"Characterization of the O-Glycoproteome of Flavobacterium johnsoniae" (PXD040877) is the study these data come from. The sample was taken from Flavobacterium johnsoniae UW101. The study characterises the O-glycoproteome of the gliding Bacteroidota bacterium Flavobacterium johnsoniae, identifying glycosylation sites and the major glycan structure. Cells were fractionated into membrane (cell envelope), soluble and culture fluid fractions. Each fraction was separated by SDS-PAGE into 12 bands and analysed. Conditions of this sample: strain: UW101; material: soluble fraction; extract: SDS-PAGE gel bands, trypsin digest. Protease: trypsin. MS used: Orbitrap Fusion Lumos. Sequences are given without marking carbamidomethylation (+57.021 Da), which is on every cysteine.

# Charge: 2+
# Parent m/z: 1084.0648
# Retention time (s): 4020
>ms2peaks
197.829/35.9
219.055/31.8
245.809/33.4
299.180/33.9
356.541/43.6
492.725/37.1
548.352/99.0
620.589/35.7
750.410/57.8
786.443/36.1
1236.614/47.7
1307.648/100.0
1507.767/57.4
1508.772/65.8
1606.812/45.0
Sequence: GIGLGYVTVANSAVDSDIFIR (prob. 0.90)
Molecular formula: C97H155N25O31
Calculated monoisotopic mass: 2166.1321 Da
Error: -7.9 ppm
Share of listed intensity explained: 56%
Cleavages seen: 5 of 20
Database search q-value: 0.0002
Source protein: Aminomethyltransferase (gcvT, A5FGS9)
Location: 322-342
Taxon: Flavobacterium johnsoniae
Residues the ladder does not order: G1-V7, T8-V9, N11-D15, S16-D17, I18-R21
Labelled peaks: 548.35 (y(4)); 750.41 (y(6)); 1236.61 (y(11)); 1307.65 (y(12)); 1507.77 (y(14)); 1508.77 (y(14) iso1)